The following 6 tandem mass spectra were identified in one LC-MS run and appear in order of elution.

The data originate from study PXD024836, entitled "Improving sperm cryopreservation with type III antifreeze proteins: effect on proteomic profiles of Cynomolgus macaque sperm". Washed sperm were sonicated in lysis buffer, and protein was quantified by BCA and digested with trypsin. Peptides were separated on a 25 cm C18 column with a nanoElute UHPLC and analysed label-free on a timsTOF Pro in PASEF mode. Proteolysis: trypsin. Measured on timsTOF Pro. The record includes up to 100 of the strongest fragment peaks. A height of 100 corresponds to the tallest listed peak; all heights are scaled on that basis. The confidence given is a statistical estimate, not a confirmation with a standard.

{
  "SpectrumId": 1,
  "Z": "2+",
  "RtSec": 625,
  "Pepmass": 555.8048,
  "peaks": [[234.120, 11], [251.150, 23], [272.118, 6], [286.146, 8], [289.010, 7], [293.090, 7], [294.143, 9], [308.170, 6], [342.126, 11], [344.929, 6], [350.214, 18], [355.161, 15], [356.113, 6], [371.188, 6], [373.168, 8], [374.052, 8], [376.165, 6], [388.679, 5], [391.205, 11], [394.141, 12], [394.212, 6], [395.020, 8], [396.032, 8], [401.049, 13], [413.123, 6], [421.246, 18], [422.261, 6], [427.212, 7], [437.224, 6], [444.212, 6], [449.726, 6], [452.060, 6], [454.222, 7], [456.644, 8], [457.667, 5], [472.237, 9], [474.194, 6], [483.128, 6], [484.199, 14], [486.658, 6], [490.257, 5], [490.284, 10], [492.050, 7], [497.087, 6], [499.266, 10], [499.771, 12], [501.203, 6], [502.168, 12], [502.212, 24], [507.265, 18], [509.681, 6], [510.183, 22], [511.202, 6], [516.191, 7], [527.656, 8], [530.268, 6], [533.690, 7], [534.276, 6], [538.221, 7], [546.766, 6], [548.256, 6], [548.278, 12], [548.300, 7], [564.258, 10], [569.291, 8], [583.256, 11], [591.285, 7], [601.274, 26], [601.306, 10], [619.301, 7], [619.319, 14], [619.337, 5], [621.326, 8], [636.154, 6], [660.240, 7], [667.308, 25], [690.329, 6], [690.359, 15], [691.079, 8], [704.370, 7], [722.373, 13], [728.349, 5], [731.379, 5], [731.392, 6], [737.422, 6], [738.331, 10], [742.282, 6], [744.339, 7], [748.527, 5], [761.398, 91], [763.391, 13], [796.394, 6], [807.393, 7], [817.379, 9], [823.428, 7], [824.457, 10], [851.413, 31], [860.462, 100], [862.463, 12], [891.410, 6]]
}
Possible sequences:
1. LHVAAETEIK (99%)
Modifications: none
Matched peaks: 860.462 -> y8, 761.398 -> y7, 851.413 -> b8, 251.150 -> b2, 350.214 -> b3, 421.246 -> b4, 690.359 -> y6, 619.319 -> y5, 722.373 -> b7, 499.771 -> y9++ M+1, 601.306 -> y5-H2O, 490.284 -> y4, 499.266 -> y9++, 621.326 -> b6, 373.168 -> internal AAET, 704.370 -> b7-H2O, 308.170 -> internal HVA, 371.188 -> internal VAAE, 490.257 -> y9-H2O++

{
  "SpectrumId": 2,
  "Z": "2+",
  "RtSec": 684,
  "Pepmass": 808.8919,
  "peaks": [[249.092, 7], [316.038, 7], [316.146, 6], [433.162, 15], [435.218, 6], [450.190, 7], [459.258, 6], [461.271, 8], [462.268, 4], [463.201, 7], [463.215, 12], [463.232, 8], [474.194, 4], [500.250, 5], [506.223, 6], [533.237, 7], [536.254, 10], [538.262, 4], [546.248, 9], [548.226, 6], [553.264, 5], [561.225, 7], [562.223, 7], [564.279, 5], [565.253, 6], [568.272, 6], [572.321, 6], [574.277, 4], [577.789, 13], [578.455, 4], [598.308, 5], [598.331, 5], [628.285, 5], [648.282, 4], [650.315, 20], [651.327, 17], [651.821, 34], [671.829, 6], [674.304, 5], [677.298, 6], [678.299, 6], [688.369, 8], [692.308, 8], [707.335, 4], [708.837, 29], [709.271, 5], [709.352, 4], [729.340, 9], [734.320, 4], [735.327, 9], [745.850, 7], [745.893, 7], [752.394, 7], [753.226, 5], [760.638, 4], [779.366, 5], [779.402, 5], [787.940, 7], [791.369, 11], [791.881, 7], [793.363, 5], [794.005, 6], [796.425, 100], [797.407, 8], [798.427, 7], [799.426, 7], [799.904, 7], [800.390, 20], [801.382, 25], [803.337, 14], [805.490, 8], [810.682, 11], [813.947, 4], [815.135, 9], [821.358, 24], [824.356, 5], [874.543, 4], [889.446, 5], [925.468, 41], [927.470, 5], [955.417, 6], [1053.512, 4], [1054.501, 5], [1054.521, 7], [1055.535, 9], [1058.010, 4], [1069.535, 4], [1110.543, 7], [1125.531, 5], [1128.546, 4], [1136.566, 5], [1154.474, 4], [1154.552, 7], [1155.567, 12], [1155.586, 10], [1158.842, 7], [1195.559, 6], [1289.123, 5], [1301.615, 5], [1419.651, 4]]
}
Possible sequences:
1. LSDFTQEPTHQSVK (99%)
Modifications: none
Matched peaks: 796.425 -> y7, 925.468 -> y8, 708.837 -> y12++, 821.358 -> b7, 800.390 -> prec-NH3++, 651.327 -> y11++, 803.337 -> b7-H2O, 577.789 -> y10++, 463.215 -> b4, 546.248 -> b5-H2O, 692.308 -> b6, 461.271 -> y4, 463.232 -> y8++, 1154.552 -> y10, 799.904 -> prec-H2O++, 506.223 -> internal FTQE, 677.298 -> b12-H2O++, 435.218 -> a4, 316.146 -> b3, 1301.615 -> y11, 1136.566 -> y10-H2O, 674.304 -> b6-H2O, 779.402 -> y7-NH3, 793.363 -> a7, 598.331 -> y5, 1053.512 -> y9

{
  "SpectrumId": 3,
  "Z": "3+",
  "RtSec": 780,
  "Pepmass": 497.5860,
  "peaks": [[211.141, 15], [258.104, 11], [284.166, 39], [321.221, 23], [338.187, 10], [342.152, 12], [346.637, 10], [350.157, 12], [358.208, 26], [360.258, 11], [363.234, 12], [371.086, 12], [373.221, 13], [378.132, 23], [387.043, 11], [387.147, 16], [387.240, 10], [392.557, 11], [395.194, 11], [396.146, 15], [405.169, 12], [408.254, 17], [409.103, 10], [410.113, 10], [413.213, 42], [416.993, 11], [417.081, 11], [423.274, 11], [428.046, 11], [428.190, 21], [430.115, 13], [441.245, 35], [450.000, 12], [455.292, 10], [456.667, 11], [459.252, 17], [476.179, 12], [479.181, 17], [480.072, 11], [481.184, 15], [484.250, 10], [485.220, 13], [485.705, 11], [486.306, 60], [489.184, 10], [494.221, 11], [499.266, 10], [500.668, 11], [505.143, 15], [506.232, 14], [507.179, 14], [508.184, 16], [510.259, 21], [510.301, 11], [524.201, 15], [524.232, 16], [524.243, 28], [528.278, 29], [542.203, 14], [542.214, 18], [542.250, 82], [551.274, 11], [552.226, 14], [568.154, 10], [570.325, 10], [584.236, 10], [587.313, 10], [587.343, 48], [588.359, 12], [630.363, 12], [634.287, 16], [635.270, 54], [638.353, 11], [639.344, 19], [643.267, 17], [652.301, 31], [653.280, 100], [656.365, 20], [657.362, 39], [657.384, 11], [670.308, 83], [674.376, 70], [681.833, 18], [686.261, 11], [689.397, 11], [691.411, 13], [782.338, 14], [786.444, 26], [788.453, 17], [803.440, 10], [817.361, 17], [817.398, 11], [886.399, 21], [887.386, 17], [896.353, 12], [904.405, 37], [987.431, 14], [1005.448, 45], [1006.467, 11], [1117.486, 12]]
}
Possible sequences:
1. KPLFTSFQEEHK (99%)
Modifications: none
Matched peaks: 653.280 -> y5-NH3, 670.308 -> y5, 542.250 -> y4, 674.376 -> b6, 486.306 -> b4, 587.343 -> b5, 1005.448 -> y8, 413.213 -> y3, 657.362 -> b6-NH3, 284.166 -> y2, 904.405 -> y7, 652.301 -> y5-H2O, 524.243 -> y4-H2O, 358.208 -> internal PLF, 321.221 -> b3-H2O, 886.399 -> y7-H2O, 656.365 -> b6-H2O, 681.833 -> y11++, 817.361 -> y6, 459.252 -> internal PLFT, 887.386 -> y7-NH3, 387.147 -> internal QEE, 396.146 -> internal EEH, 524.201 -> internal QEEH, 987.431 -> y8-H2O, 405.169 -> internal FQE, 494.221 -> y8-H2O++, 395.194 -> y3-H2O, 570.325 -> b5-NH3, 803.440 -> b7-H2O

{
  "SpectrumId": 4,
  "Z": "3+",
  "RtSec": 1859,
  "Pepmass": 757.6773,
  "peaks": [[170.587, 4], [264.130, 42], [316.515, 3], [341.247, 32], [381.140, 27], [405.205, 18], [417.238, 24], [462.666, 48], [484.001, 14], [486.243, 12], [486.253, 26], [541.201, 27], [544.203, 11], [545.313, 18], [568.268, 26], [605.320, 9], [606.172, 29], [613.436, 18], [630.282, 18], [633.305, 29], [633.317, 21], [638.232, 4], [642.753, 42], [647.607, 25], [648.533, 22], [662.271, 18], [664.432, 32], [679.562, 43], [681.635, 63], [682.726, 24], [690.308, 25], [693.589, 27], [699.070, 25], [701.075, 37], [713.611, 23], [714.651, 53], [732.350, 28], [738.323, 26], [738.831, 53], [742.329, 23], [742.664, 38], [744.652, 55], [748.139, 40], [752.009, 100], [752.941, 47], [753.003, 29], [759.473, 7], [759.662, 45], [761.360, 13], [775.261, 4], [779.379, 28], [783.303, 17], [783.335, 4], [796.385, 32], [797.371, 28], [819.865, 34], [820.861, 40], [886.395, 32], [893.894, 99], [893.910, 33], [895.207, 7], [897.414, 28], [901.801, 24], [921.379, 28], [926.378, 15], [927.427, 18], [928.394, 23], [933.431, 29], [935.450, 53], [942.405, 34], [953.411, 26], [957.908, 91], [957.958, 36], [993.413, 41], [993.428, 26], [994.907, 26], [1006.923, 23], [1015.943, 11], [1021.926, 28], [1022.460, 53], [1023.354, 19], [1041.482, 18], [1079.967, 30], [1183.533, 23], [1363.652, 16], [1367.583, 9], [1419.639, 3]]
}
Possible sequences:
1. LDKEFYEEEERAEADEIR (90%)
Modifications: none
Matched peaks: 752.009 -> prec-NH3+++, 957.908 -> y15++, 819.865 -> y13++, 796.385 -> b6, 732.350 -> y6, 486.253 -> b4, 738.323 -> y12++, 417.238 -> y3, 1183.533 -> b9, 633.317 -> b5, 761.360 -> b12-H2O++

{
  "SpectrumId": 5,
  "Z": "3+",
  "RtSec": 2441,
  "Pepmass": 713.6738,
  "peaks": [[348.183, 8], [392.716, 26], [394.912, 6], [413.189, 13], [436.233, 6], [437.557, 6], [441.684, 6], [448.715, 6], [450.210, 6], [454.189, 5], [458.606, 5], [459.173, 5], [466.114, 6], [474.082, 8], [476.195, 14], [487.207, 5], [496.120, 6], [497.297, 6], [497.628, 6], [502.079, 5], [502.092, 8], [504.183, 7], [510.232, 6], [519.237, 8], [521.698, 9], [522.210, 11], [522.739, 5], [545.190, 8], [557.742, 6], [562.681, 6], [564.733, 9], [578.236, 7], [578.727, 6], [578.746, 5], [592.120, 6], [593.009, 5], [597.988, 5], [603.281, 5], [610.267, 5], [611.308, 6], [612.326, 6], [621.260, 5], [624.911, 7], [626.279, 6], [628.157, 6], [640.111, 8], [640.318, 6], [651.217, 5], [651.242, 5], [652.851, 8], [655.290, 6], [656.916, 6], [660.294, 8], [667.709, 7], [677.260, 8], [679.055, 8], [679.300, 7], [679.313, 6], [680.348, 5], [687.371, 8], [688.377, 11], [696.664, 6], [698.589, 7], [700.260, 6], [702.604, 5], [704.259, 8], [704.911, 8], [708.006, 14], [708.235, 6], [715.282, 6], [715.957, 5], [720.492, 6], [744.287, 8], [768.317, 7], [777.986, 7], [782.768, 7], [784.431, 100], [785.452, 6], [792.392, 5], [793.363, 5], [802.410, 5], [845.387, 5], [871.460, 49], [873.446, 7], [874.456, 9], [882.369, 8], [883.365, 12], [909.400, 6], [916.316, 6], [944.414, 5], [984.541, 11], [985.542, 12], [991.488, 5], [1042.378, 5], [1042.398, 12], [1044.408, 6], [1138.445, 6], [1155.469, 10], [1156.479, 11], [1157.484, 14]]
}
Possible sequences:
1. FQHPEENC[+57.0215]LLSPPVMVNK (90%)
Modifications: carbamidomethylation on C8
Matched peaks: 784.431 -> y7, 871.460 -> y8, 392.716 -> y7++, 1157.484 -> b9 M+2, 708.006 -> prec-NH3+++, 413.189 -> b3, 985.542 -> y9 M+1, 1042.398 -> b8, 1156.479 -> b9 M+1, 984.541 -> y9, 1155.469 -> b9, 521.698 -> b8++, 882.369 -> b7, 687.371 -> y6, 768.317 -> b6, 578.236 -> b9++, 1138.445 -> b9-NH3, 436.233 -> y8++, 510.232 -> b4, 626.279 -> b10-NH3++, 441.684 -> b7++, 621.260 -> b5-H2O

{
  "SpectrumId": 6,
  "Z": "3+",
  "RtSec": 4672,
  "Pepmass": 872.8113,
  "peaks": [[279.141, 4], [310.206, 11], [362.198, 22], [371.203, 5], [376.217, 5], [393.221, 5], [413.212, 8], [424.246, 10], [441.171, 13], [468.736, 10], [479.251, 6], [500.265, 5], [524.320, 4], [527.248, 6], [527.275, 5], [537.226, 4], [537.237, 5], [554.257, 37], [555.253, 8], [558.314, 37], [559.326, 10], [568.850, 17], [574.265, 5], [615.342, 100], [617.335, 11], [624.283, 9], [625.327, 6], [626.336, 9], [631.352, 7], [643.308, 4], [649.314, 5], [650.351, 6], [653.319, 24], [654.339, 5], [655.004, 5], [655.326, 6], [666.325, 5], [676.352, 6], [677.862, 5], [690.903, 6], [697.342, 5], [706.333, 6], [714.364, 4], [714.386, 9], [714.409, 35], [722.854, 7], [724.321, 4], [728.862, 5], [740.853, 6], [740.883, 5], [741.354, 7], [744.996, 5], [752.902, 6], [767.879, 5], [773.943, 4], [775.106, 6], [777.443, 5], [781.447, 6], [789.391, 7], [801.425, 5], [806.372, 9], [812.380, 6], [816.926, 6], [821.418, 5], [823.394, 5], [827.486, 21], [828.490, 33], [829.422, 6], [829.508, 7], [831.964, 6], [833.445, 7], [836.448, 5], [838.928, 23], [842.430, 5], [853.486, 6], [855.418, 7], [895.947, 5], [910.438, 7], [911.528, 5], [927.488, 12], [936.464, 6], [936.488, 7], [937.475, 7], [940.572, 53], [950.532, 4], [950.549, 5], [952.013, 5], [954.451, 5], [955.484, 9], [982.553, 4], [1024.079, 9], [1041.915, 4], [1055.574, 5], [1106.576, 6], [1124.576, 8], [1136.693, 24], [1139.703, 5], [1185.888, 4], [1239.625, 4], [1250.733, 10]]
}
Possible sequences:
1. YNYLVSTLVANQNPVLLVGPVGTGK (99%)
Modifications: none
Matched peaks: 615.342 -> y7, 940.572 -> y10, 558.314 -> y6, 554.257 -> b4, 714.409 -> y8, 1136.693 -> y12, 653.319 -> b5, 362.198 -> y4, 827.486 -> y9, 568.850 -> y12++, 441.171 -> b3, 1250.733 -> y13, 1124.576 -> b10, 413.212 -> internal VANQ, 937.475 -> b8-NH3, 936.488 -> b8-H2O, 625.327 -> a5, 831.964 -> y17++, 1106.576 -> b10-H2O, 376.217 -> internal YLV, 823.394 -> b7-H2O, 537.237 -> b4-NH3, 982.553 -> y20++